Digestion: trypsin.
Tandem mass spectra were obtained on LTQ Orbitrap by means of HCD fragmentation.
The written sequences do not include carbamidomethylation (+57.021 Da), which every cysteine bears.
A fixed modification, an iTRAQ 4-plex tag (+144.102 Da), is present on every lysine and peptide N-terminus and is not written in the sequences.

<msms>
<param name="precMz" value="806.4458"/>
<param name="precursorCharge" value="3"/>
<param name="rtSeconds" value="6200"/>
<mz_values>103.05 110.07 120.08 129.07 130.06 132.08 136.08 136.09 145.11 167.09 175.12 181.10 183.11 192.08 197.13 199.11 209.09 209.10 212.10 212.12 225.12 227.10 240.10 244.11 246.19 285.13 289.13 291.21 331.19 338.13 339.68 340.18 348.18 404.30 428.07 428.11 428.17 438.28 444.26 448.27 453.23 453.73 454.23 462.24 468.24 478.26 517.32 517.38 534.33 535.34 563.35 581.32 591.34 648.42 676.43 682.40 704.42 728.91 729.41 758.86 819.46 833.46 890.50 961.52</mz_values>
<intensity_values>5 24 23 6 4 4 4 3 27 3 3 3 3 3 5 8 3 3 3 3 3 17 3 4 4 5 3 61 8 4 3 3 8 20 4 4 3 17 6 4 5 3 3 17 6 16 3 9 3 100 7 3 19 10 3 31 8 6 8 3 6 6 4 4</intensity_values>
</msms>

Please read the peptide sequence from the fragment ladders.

Neutral mass 2416.316 Da (precursor m/z 806.4458, 3+).

In the y series, reading runs from the C-terminus and begins at water plus a proton (19.018):
y1 291.21: +272.19 = K(+144.10)
y2 438.28: +147.07 = F
y3 535.34: +97.06 = P
y4 682.40: +147.06 = F
y5 819.46: +137.06 = H
y6 890.50: +71.04 = A
Going from the last y ion to the whole peptide (MH+): 1526.82 = residues left unassigned

The b ions, taken from the N-terminus, build up from a proton (1.007):
b1 331.19: +330.18 = W with the terminal +144.10
b2 478.26: +147.07 = F
b3 591.34: +113.08 = L/I
b4 704.42: +113.08 = L/I
b5 833.46: +129.04 = E
b6 961.52: +128.06 = Q

From b 961.52, y 890.50 and the neutral mass: 566.31 = residues left unassigned

Sequence with mass gaps: WFLLEQ[566.31]AHFPFK. Read L as L or I.

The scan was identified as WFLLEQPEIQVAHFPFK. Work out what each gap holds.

The gap of 566.31 is PEIQV, calculated 566.306.
Whole peptide: calculated 2416.319 Da, measured 2416.316.

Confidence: very strong
Identified fragments: 291.21 = y1 +K; 438.28 = y2 +F; 535.34 = y3 +P; 682.40 = y4 +F; 819.46 = y5 +H; 890.50 = y6 +A; 728.91 = y11++; 331.19 = b1 +W; 478.26 = b2 +F; 591.34 = b3 +L; 704.42 = b4 +L; 833.46 = b5 +E; 961.52 = b6 +Q; 517.32 = y3-H2O; 563.35 = a3; 676.43 = a4; 199.11 = internal PE-CO; 209.09 = internal PE-H2O; 209.10 = internal AH; 227.10 = internal PE; 285.13 = internal HF; 340.18 = internal PEI; 468.24 = internal LEQP; 110.07 = H immonium; 120.08 = F immonium; 145.11 = cleaved tag; 729.41 = y11++ 13C